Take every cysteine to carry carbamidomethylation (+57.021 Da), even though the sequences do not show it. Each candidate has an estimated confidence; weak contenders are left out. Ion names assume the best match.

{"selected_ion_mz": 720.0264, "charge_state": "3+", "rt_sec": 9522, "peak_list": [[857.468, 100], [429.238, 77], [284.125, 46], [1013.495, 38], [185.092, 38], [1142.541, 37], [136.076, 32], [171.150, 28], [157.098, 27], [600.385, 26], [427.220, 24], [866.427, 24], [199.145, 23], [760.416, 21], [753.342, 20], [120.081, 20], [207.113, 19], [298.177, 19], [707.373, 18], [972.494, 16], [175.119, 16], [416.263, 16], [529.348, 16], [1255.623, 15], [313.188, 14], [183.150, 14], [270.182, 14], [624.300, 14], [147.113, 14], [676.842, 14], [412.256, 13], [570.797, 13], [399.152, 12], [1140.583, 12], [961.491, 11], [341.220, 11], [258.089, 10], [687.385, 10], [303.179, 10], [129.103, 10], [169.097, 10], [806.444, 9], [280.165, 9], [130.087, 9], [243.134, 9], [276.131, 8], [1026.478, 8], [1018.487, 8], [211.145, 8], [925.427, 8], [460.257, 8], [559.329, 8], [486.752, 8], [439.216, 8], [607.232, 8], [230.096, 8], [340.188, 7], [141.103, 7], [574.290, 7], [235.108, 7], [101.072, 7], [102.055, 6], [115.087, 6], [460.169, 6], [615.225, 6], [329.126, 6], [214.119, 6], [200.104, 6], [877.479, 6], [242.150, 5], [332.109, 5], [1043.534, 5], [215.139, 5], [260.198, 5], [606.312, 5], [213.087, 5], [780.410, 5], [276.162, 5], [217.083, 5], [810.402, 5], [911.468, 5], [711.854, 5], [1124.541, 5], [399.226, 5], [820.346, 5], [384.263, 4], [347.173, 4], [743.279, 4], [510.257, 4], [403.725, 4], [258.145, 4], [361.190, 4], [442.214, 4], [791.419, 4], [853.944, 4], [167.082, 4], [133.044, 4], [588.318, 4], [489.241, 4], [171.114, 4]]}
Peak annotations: 175.12 is y1; 303.18 is y2; 416.26 is y3; 529.35 is y4; 600.39 is y5; 760.42 is y6; 857.47 is y7; 429.24 is y7++; 972.49 is y8; 486.75 is y8++; 1043.53 is y9; 1140.58 is y10; 570.80 is y10++; 1255.62 is y11; 199.15 is b2; 270.18 is b3; 341.22 is b4; 412.26 is b5; 559.33 is b6; 687.39 is b7; 1018.49 is b10; 171.15 is a2; 384.26 is a5; 214.12 is internal AAA; 242.15 is internal VAA; 284.13 is internal DPA; 313.19 is internal VAAA; 329.13 is internal PCA; 332.11 is internal SED; 347.17 is internal AFQ; 361.19 is internal AAAF; 399.15 is internal DPAD; 442.21 is internal PCAL; 460.17 is internal QSED; 101.07 is imm Q; 102.06 is imm E; 120.08 is imm F; 133.04 is imm C(cam)
Best candidate: VVAAAFQSEDPADPCALLQR - 99%
PTMs: only the fixed ones
Calculated monoisotopic mass: 2157.0525 Da
Backbone bonds with an ion: 17 of 19
Precursor neutral mass: 2157.057 Da

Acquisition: Source organism: Homo sapiens. Sample conditions: material: colorectal tissue, microdissected cells (FFPE); clinical group: adenoma. Enzyme used for proteolysis: trypsin. Fragmented by HCD.